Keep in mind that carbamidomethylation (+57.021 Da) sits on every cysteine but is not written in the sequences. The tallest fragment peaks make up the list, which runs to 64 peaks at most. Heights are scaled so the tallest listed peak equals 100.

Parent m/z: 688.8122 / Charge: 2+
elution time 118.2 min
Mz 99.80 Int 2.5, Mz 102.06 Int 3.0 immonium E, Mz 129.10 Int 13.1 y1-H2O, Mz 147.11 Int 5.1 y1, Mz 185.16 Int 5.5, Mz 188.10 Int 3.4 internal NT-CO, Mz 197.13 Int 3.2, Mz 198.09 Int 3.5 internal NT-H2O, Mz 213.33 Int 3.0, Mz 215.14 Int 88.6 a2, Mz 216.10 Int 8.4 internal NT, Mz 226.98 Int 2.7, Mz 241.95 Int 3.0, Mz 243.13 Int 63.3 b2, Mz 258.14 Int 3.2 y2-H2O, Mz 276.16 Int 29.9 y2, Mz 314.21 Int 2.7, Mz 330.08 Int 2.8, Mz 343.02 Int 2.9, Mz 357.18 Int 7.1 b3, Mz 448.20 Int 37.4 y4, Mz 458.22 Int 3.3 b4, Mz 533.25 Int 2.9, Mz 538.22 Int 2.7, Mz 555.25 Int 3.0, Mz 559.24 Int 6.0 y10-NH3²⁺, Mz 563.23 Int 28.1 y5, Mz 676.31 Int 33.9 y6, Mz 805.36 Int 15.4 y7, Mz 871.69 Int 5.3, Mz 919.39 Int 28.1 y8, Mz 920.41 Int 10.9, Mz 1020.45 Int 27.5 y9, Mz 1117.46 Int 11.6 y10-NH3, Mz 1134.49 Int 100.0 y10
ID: LENTNELDGDEK (0.99)
PTMs: none | Calculated mass: 1375.6103 Da | Species: Helicobacter pylori | Neutral mass: 1375.610 Da

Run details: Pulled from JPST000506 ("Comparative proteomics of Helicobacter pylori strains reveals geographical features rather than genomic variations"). The sample: organism: Helicobacter pylori. The peptides result from digestion with trypsin.